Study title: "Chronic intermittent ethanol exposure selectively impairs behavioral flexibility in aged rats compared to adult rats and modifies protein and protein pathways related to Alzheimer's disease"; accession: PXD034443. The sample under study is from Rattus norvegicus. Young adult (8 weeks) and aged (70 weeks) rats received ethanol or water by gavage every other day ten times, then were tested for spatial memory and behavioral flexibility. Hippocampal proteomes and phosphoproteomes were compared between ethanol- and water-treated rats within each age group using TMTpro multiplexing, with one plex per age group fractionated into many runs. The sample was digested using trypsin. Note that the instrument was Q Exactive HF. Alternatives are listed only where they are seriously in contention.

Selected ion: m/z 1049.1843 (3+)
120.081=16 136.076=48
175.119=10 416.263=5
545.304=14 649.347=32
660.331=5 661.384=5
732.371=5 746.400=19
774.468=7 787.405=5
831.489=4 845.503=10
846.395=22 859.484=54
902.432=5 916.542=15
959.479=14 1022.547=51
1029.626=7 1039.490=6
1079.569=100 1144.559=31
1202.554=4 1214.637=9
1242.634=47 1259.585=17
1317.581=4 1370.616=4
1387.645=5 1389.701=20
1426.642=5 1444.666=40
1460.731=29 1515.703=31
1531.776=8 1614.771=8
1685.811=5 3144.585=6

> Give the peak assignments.
ion	m/z
imm. F	120.081
imm. Y	136.076
y1	175.119
y3	416.263
y4	545.304
b3	649.347
y5	660.331
b4	746.400
a5	831.489
y7	846.395
b5	859.484
y8	959.479
b6	1022.547
b7	1079.569
y10	1144.559
a8	1214.637
b8	1242.634
y11	1259.585
y12-NH3	1370.616
y12	1387.645
b9	1389.701
y13	1444.666
b10	1460.731
y14	1515.703
b11	1531.776
y15	1614.771
y16	1685.811

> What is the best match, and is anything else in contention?
(tmtpro)-TQDPLYGYFAAVAGQDGQIDADELQR
ID confidence: firm, 99%

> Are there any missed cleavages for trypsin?
No missed cleavages.

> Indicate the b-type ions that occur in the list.
b3, b4, b5, b6, b7, b8, b9, b10 and b11.

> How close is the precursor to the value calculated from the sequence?
By calculation the m/z is 1049.1848, which means an error of -0.4 ppm.